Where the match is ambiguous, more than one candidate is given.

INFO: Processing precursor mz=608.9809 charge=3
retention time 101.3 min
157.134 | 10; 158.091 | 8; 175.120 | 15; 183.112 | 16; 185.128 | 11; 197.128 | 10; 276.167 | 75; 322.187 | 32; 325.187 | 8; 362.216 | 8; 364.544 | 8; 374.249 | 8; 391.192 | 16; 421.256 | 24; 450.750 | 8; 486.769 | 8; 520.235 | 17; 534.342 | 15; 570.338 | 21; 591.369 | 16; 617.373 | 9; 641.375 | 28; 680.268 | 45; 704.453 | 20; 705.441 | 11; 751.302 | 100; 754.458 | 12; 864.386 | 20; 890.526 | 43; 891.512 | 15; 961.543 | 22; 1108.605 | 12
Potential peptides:
  ALHVLGLADAIAC[Carbamidomethyl]EDTR (prob. 99%)
Calculated monoisotopic mass: 1823.9200 Da | Precursor mass error: +0.5 ppm | Explained intensity: 73% | Cleavages seen: 14 of 16 | From protein: Ribosomal RNA small subunit methyltransferase I (yraL, Q1LHS3) | Location: 35-51 | Precursor neutral mass: 1823.921 Da
Marked peaks:
  157.134 a2
  158.091 y1-NH3
  175.120 y1
  185.128 b2
  276.167 y2
  322.187 b3
  391.192 y3
  421.256 b4
  520.235 y4
  534.342 b5
  591.369 b6
  680.268 y5
  704.453 b7
  751.302 y6
  864.386 y7
  890.526 b9
  961.543 b10

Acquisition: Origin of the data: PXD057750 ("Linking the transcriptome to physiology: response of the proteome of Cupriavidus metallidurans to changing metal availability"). The sample derives from Cupriavidus metallidurans CH34. Sample details: medium: Tris-buffered mineral salt medium with sodium gluconate. Digestion: trypsin. Data were collected with HCD fragmentation on Orbitrap Exploris 480.